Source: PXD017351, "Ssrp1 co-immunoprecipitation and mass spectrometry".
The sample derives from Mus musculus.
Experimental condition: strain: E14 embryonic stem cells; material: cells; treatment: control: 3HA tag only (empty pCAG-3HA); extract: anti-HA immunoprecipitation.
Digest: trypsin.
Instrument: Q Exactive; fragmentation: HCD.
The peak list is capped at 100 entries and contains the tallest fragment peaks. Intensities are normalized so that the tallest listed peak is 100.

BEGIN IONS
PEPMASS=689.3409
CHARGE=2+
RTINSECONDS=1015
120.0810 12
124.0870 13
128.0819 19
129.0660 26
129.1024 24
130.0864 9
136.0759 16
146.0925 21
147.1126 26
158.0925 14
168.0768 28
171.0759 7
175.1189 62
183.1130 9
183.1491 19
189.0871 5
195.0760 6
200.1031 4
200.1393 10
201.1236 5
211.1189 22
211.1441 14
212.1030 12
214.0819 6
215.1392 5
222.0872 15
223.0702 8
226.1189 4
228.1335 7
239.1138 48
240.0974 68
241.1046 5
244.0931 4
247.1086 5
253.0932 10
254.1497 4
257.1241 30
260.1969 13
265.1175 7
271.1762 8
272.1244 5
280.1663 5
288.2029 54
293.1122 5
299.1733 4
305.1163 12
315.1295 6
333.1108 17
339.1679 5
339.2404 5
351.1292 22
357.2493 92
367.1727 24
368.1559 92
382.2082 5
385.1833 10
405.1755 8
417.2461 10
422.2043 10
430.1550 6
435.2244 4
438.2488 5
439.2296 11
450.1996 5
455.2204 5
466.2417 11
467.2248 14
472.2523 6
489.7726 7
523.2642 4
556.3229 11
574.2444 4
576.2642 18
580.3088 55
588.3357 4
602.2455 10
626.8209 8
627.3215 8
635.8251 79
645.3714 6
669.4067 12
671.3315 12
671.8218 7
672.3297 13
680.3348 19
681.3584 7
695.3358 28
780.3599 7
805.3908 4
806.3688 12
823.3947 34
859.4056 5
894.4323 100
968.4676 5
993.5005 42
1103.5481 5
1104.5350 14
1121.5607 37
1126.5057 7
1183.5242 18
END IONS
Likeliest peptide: QQQVAQDYELR
Est. probability: 0.99
Calculated mass: 1376.6684 Da
Share of listed intensity explained: 52%
Cleavages seen: 9 of 10
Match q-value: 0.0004
Organism: Mus musculus
Explained peaks: 175.12 y1+ +R, 288.20 y2+ +L, 417.25 y3+ +E, 580.31 y4+ +Y, 695.34 y5+ +D, 823.39 y6+ +Q, 894.43 y7+ +A, 993.50 y8+ +V, 1121.56 y9+ +Q, 257.12 b2+ +QQ, 385.18 b3+ +Q, 158.09 y1-NH3+, 271.18 y2-NH3+, 339.17 y5-H2O++, 805.39 y6-H2O+, 806.37 y6-NH3+, 1103.55 y9-H2O+, 1104.54 y9-NH3+, 239.11 b2-H2O+, 240.10 b2-NH3+, 367.17 b3-H2O+, 368.16 b3-NH3+, 466.24 b4-H2O+, 467.22 b4-NH3+, 780.36 b7-H2O+, 680.33 precursor-H2O++, 200.10 internal AQ, 200.14 internal QV-CO, 228.13 internal QV, 244.09 internal QD, 265.12 internal YE-CO, 293.11 internal YE, 299.17 internal QVA, 315.13 internal AQD, 136.08 immonium Y